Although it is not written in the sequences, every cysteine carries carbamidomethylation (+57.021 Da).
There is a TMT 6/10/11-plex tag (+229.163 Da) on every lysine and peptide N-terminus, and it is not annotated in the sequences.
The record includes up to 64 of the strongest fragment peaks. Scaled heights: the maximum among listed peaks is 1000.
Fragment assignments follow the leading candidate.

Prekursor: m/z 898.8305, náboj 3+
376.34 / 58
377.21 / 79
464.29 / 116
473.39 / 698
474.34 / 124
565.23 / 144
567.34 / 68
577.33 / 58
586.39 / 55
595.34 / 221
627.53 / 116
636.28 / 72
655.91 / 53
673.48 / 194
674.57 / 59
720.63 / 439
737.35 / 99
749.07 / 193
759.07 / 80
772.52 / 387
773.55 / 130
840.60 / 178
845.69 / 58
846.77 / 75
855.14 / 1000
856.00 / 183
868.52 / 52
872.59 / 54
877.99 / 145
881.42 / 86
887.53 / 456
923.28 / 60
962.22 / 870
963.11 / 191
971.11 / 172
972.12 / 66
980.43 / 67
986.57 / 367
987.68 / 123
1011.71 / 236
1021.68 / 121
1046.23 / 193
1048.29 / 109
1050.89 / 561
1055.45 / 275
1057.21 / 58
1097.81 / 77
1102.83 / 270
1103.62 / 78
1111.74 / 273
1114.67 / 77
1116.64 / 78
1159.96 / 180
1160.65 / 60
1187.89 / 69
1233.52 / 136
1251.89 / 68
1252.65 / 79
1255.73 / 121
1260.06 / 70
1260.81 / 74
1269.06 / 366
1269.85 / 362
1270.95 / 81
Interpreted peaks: 376.34 [y1]; 377.21 [b1]; 464.29 [b2]; 473.39 [y2]; 474.34 [y2 isotope]; 567.34 [a3]; 577.33 [b3-H2O]; 586.39 [y3]; 595.34 [b3]; 627.53 [b7++]; 655.91 [b8++]; 673.48 [y4]; 674.57 [y4 isotope]; 720.63 [b9++]; 749.07 [b10++]; 772.52 [y5]; 773.55 [y5 isotope]; 855.14 [b12++]; 887.53 [y6]; 962.22 [b14++]; 986.57 [y7]; 987.68 [y7 isotope]; 1011.71 [b15++]; 1046.23 [b16-H2O++]; 1050.89 [y16++]; 1055.45 [b16++]; 1102.83 [b17-H2O++]; 1111.74 [b17++]; 1159.96 [y18++ or b18++]; 1255.73 [y10]
Interpretation: FSMPGFKGEGPDVDVSLPK
Estimated confidence: very high
Error: -0.4 ppm; Share of listed intensity explained: 68%; Bond coverage: 14 of 18; Protein: Neuroblast differentiation-associated protein AHNAK (AHNAK, Q09666); Species: Homo sapiens; Residues whose order the peaks leave open: P4-K7, P11-D12

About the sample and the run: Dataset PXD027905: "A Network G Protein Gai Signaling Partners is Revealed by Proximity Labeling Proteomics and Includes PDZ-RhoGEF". The sample is from Homo sapiens. Proteins were proteolysed with trypsin. The mass spectrometer used was Orbitrap Fusion, with CID as the fragmentation method. Fragments were measured at unit resolution, so match them within 0.5 m/z.